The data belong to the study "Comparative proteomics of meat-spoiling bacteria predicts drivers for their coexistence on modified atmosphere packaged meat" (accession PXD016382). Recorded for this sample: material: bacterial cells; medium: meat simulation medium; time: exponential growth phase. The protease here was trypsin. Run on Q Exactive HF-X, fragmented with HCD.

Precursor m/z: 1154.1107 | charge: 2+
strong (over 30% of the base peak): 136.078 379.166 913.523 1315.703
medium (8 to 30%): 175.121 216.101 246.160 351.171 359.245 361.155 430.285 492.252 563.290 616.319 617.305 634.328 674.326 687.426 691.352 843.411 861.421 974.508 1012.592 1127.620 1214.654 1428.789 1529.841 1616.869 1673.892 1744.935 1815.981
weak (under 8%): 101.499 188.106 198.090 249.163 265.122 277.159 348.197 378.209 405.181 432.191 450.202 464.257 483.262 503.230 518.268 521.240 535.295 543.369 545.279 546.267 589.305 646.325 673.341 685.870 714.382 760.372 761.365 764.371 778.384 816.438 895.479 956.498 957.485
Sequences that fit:
- NTYIAAGSTITSDVPEGSLAIAR, probability 99%
Share of listed intensity explained: 89%; Bonds covered: 19 of 22; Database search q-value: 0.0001; Source protein: Bifunctional protein GlmU (glmU, A0AAW8R9D3); Species: Carnobacterium divergens; Measured neutral mass: 2306.207 Da
Fragment matches: 136.078 Y immonium; 175.121 y1; 188.106 a2; 198.090 b2-H2O; 216.101 b2; 246.160 y2; 249.163 int. YI-CO; 265.122 int. TY; 277.159 int. YI; 348.197 int. YIA; 351.171 a3; 359.245 y3; 361.155 b3-H2O; 378.209 int. TYI; 379.166 b3; 430.285 y4; 464.257 a4; 492.252 b4; 535.295 a5; 543.369 y5; 545.279 b5-H2O; 546.267 b5-NH3; 563.290 b5; 616.319 b6-H2O; 617.305 b6-NH3; 634.328 b6; 673.341 b7-H2O; 674.326 b7-NH3; 687.426 y7; 691.352 b7; 760.372 b8-H2O; 778.384 b8; 861.421 b9-H2O; 913.523 y9; 974.508 b10-H2O; 1012.592 y10; 1127.620 y11; 1214.654 y12; 1315.703 y13; 1428.789 y14; 1529.841 y15; 1616.869 y16; 1673.892 y17; 1744.935 y18; 1815.981 y19